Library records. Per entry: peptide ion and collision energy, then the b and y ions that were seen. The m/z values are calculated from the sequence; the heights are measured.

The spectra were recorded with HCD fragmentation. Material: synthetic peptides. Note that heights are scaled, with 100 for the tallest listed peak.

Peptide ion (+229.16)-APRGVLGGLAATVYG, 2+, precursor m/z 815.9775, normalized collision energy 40
561.35 100.0 b10^2
596.87 73.0 b11^2
525.83 51.0 b9^2
647.40 27.0 b12^2
239.10 25.0 y2
301.21 14.0 b1
469.29 14.0 b8^2
1121.70 11.0 b10
937.58 9.0 b8
1050.66 9.0 b9
1192.74 5.0 b11
554.36 4.0 b3
1293.78 4.0 b12
611.38 3.0 b4
440.78 2.0 b7^2
710.45 2.0 b5
823.54 2.0 b6
1330.75 2.0 y14

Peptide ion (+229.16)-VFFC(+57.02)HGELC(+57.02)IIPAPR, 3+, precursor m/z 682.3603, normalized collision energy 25
553.77 100.0 b7^2
440.26 62.0 y4
610.31 61.0 b8^2
690.33 54.0 b9^2
826.46 48.0 y7
803.41 44.0 b11^2
746.87 42.0 b10^2
1125.61 32.0 y10
489.25 28.0 b6^2
553.35 28.0 y5
460.74 27.0 b5^2
939.54 26.0 y8
783.41 25.0 b4
666.43 24.0 y6
631.84 14.0 y11^2
1068.59 7.0 y9
623.38 6.0 b3
920.47 5.0 b5
175.12 4.0 y1
329.24 4.0 b1
858.92 4.0 y14^2
272.17 3.0 y2
343.21 3.0 y3
785.39 3.0 y13^2

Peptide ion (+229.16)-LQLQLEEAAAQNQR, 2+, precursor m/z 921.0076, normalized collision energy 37
471.31 100.0 b2
343.25 76.0 b1
712.46 58.0 b4
584.40 39.0 b3
758.39 35.0 y7
175.12 31.0 y1
887.43 26.0 y8
825.54 23.0 b5
1129.56 23.0 y10
954.58 22.0 b6
1016.48 21.0 y9
1083.62 19.0 b7
1257.62 19.0 y11
1370.70 19.0 y12
1498.76 16.0 y13
1154.66 15.0 b8
687.35 13.0 y6
616.32 11.0 y5
1225.70 11.0 b9
303.18 10.0 y2
417.22 9.0 y3
545.28 8.0 y4
1296.74 6.0 b10
1424.79 2.0 b11

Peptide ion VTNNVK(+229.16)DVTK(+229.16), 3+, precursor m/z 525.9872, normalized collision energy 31
477.32 100.0 y2
524.84 89.0 y5^2
688.42 53.0 y8^2
691.42 31.0 y4
574.38 29.0 y6^2
631.40 28.0 y7^2
376.28 23.0 y1
738.94 18.0 y9^2
576.39 16.0 y3
201.12 13.0 b2
429.21 10.0 b4
500.78 9.0 b7^2
528.28 5.0 b5
315.17 3.0 b3
550.32 2.0 b8^2

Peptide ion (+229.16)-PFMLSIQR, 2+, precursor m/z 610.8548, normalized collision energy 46
605.33 100.0 b3
474.29 71.0 b2
175.12 69.0 y1
718.42 57.0 b4
805.45 39.0 b5
503.29 14.0 y4
747.42 13.0 y6
303.18 12.0 y2
894.49 12.0 y7
616.38 10.0 y5
416.26 8.0 y3
374.21 7.0 y6^2
327.22 3.0 b1

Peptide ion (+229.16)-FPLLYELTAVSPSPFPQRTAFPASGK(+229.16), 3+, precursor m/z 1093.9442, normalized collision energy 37
377.24 100.0 b1
688.42 49.0 y5
1452.78 40.0 b25^2
700.46 36.0 b4
587.38 32.0 b3
909.00 28.0 y15^2
952.52 25.0 y16^2
1452.30 24.0 y25^2
992.57 22.0 b6
1290.69 21.0 y22^2
863.52 20.0 b5
376.28 16.0 y1
1144.63 16.0 y20^2
1037.57 13.0 y18^2
1209.15 13.0 y21^2
433.30 12.0 y2
520.33 12.0 y3
816.96 11.0 y13^2
835.49 11.0 y6
1002.05 9.0 y17^2
1105.65 8.0 b7
906.52 7.0 y7
1007.57 7.0 y8
1206.70 7.0 b8
694.90 5.0 y11^2
1277.73 5.0 b9
1347.23 5.0 y23^2
1376.80 5.0 b10
474.29 4.0 b2
1137.13 4.0 b18^2
1296.71 4.0 b21^2
1816.99 4.0 y15

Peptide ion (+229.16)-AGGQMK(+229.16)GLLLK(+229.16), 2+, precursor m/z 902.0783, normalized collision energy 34
376.28 100.0 y1
543.31 60.0 b4
1201.71 59.0 b8
772.55 54.0 y5
1314.80 51.0 b9
489.36 48.0 y2
1088.63 48.0 b7
1031.61 43.0 b6
301.21 33.0 b1
602.44 33.0 y3
601.36 32.0 b8^2
674.35 32.0 b5
1427.88 28.0 b10
657.90 26.0 b9^2
751.98 24.0 y10^2
358.23 19.0 b2
544.82 18.0 b7^2
1445.93 16.0 y9
415.25 15.0 b3
1502.95 14.0 y10
715.53 12.0 y4
723.47 12.0 y9^2
516.31 10.0 b6^2
714.44 10.0 b10^2
1260.85 10.0 y7
630.93 7.0 y7^2
565.41 5.0 y6^2
694.96 3.0 y8^2
1388.91 3.0 y8

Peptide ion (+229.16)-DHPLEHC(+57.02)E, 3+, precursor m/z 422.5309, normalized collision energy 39
345.20 100.0 b1
482.26 67.0 b2
308.09 19.0 y2
445.15 18.0 y3
148.06 16.0 y1
821.44 10.0 b5
241.63 9.0 b2^2
411.22 8.0 b5^2
692.39 7.0 b4
346.70 6.0 b4^2
290.16 5.0 b3^2
687.28 5.0 y5
574.19 4.0 y4
579.31 4.0 b3
392.67 3.0 y6^2
479.75 3.0 b6^2
784.33 1.0 y6

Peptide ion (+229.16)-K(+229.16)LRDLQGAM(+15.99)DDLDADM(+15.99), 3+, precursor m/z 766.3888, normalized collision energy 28
166.05 100.0 y1
281.08 96.0 y2
973.52 85.0 b13^2
859.47 57.0 b11^2
1066.56 49.0 b15^2
1009.04 41.0 b14^2
916.01 31.0 b12^2
352.12 26.0 y3
486.32 23.0 b4^2
801.96 20.0 b10^2
744.44 18.0 b9^2
606.90 16.0 b6^2
467.14 15.0 y4
670.92 14.0 b8^2
635.41 7.0 b7^2
580.23 4.0 y5
542.87 3.0 b5^2
587.43 3.0 b1
971.64 3.0 b4
428.81 2.0 b3^2

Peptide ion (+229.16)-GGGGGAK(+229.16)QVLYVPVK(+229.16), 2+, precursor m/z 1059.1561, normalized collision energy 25
572.40 100.0 y3
1545.92 60.0 b12
773.46 36.0 b12^2
376.28 23.0 y1
671.47 17.0 y4
1446.85 15.0 b11
1283.78 13.0 b10
834.53 12.0 y5
871.52 10.0 b14^2
723.93 9.0 b11^2
1170.70 9.0 b9
947.61 7.0 y6
1742.04 5.0 b14
916.06 4.0 y14^2
943.57 4.0 b7
642.40 3.0 b10^2
1046.68 3.0 y7
1071.63 3.0 b8
766.50 2.0 y9^2
887.55 2.0 y13^2